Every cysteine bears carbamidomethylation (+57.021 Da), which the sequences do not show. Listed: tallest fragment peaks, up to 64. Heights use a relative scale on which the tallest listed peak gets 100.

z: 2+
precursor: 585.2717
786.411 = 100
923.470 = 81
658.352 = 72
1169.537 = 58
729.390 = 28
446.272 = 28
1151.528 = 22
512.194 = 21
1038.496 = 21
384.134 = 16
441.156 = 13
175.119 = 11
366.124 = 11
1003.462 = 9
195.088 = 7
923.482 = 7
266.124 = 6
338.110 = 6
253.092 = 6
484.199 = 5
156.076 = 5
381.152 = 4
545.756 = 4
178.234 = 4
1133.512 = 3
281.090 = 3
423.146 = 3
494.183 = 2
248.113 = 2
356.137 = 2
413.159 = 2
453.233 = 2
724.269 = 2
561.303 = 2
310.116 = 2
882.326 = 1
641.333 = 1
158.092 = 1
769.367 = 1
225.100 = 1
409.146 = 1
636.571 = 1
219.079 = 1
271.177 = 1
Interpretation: MDHGAPDSAIR 99%
Mods: none; Chemical formula: C47H76N16O17S; Theoretical neutral mass: 1168.5295 Da; Error: -0.6 ppm; Matched intensity: 88%; Backbone bonds with an ion: 8 of 10; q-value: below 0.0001; Source protein: Superoxide dismutase [Cu-Zn] (LOC113505811, A0A7E5WV88); Residues: 68-78; Organism: Trichoplusia ni
Fragment annotation:
175.119  y1
446.272  y4
561.303  y5
658.352  y6
729.390  y7
786.411  y8
923.470  y9
1038.496  y10
384.134  b3
441.156  b4
512.194  b5
724.269  b7
158.092  y1-NH3
271.177  y2-NH3
453.233  y9-H2O(2+)
366.124  b3-H2O
423.146  b4-H2O
494.183  b5-H2O
219.079  a2
356.137  a3
413.159  a4
484.199  a5
1169.537  precursor
195.088  int. HG
225.100  int. DH-CO
253.092  int. DH
266.124  int. HGA
310.116  int. DHG
381.152  int. DHGA

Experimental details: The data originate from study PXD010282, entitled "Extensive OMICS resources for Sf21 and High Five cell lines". The study covers Spodoptera frugiperda and Trichoplusia ni. Conditions of this sample: strain: High Five; material: cells; extract: tryptic peptides, high pH reversed-phase prefractionated; method: MaxQuant Andromeda peak list, HCD FTMS. Cleaved with trypsin. These are deconvoluted peaks, so an ion of higher charge, the precursor included, can appear at its 1+ m/z.